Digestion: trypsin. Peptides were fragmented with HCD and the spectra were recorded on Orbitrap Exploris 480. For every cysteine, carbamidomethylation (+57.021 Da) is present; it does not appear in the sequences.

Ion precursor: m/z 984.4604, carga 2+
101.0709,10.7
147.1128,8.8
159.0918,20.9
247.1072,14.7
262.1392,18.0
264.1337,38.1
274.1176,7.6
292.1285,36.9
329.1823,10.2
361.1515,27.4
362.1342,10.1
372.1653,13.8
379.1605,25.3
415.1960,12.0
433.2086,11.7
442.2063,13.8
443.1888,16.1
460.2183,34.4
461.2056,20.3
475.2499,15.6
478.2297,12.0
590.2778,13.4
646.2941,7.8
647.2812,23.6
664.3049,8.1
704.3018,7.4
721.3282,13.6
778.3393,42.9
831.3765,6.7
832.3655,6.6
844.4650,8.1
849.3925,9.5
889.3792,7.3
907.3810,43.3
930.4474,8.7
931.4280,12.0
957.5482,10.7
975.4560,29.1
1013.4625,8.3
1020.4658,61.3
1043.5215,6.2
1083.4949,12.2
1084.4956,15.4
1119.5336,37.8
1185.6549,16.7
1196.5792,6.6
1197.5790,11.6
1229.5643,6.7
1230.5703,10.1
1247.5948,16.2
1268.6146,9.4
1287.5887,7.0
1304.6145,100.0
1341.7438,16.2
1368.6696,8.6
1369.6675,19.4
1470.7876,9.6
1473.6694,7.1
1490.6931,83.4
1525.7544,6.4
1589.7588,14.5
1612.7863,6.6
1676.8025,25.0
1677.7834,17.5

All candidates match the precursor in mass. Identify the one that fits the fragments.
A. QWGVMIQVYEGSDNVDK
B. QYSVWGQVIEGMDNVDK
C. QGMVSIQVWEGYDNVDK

(B)
Matching the b and y ions to the spectrum gives 5 for A, 19 for B and 4 for C.

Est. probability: 99%
Peak assignments: 1304.6145: y12, 1490.6931: y13, 1020.4658: y9, 907.3810: y8, 778.3393: y7, 264.1337: a2, 1119.5336: y10, 292.1285: b2, 460.2183: b4-H2O, 975.4560: precursor-H2O++, 361.1515: b3-H2O, 379.1605: b3, 1676.8025: y15, 647.2812: b5-NH3, 159.0918: imm. W, 461.2056: b4-NH3, 262.1392: y2, 1247.5948: b11, 475.2499: y4, 1589.7588: y14, 372.1653: internal WGQ, 721.3282: b6, 590.2778: y5, 931.4280: b8-NH3, 478.2297: b4, 101.0709: a1, 362.1342: b3-NH3, 1230.5703: b11-NH3, 849.3925: b7, 147.1128: y1, 930.4474: b8-H2O, 664.3049: b5, 646.2941: b5-H2O, 274.1176: b2-H2O, 704.3018: b6-NH3, 889.3792: y8-H2O, 1473.6694: y13-NH3, 1287.5887: y12-NH3, 831.3765: b7-H2O, 832.3655: b7-NH3, 1043.5215: b9-H2O